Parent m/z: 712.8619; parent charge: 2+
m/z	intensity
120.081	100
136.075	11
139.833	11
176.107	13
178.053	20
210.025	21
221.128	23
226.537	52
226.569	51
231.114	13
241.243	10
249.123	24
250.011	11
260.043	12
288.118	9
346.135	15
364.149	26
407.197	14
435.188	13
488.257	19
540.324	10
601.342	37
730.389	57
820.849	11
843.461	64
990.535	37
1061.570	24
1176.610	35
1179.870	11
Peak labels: y(4) (488.26) | y(5) (601.34) | y(6) (730.39) | y(7) (843.46) | y(8) (990.54) | y(9) (1061.57) | y(10) (1176.61) | b(2) (249.12) | b(3) (364.15) | b(4) (435.19) | b(2)-H2O (231.11) | b(3)-H2O (346.14) | a(2) (221.13) | internal-TDA (288.12) | F immonium (120.08)
Best match: FTDAFLELQNAR
Conf.: very strong, 99%
Mods: none
Molecular formula: C64H97N17O20
Theoretical neutral mass: 1423.7096 Da
Intensity explained: 66%
Source protein: Basic amino acid ABC transporter substrate-binding protein (CBS1_03555, A0ABX5QR36)
Location: 169-180
Taxon: Fervidobacterium changbaicum
Residues whose order the peaks leave open: F1-T2, Q9-R12

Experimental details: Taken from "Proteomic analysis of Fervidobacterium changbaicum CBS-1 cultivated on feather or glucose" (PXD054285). The sample was prepared from Fervidobacterium changbaicum. Experimental condition: strain: CBS-1; genome: CP026721. Digestion was done with trypsin. Spectra were acquired on Orbitrap Exploris 480.